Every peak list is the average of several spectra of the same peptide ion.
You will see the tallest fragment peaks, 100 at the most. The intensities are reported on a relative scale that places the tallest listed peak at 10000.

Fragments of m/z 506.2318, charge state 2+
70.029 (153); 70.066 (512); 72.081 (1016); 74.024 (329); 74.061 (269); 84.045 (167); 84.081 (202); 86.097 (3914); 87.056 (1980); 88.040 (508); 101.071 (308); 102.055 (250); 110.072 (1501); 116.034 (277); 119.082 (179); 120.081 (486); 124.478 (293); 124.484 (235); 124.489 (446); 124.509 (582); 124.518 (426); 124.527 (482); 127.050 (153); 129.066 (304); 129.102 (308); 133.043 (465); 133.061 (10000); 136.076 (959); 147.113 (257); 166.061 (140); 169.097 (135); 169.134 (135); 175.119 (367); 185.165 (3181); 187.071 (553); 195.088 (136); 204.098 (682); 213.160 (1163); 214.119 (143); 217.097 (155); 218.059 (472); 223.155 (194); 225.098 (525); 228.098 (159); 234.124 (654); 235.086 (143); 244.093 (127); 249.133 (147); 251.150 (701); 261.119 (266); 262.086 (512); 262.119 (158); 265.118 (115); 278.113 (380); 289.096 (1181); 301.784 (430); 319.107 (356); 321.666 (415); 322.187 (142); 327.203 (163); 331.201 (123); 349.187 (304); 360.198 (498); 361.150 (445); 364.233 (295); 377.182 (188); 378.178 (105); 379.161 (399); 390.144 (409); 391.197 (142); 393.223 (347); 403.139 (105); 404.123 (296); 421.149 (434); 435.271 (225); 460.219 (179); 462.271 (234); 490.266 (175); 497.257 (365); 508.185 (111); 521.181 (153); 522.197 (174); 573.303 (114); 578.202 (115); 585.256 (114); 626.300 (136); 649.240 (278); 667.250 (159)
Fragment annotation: {"133.061": "y1", "204.098": "y2", "261.119": "y3", "421.149": "y4", "522.197": "y5", "213.160": "b2", "327.203": "b4", "490.266": "b5", "116.034": "y1-17", "187.071": "y2-17", "244.093": "y3-17", "403.139": "y4-18", "404.123": "y4-17", "667.250": "y6-18", "573.303": "b6-18", "185.165": "a2", "462.271": "a5", "101.071": "GA-28 internal", "129.066": "GA internal", "214.119": "VGG internal", "218.059": "C(+57.02)G internal", "262.086": "TC(+57.02) internal", "265.118": "YT internal", "278.113": "GGY internal", "289.096": "C(+57.02)GA internal", "319.107": "TC(+57.02)G internal", "377.182": "VGGY internal", "379.161": "GGYT internal", "390.144": "TC(+57.02)GA internal", "72.081": "V immonium", "74.061": "T immonium", "86.097": "L/I immonium", "87.056": "N immonium", "133.043": "C(cam) immonium", "136.076": "Y immonium"}
Proposed sequence: IVGGYTC(+57.02)GAN
Confidence in the match: 0.99
PTMs: carbamidomethylation on C7 | Calculated monoisotopic mass: 1010.4491 Da | Explained intensity: 66% | Bond coverage: 7 of 9 | Order not fixed by the main ion series: I1-V2

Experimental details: Sample source (organism): Escherichia coli. The experiment used HCD for fragmentation.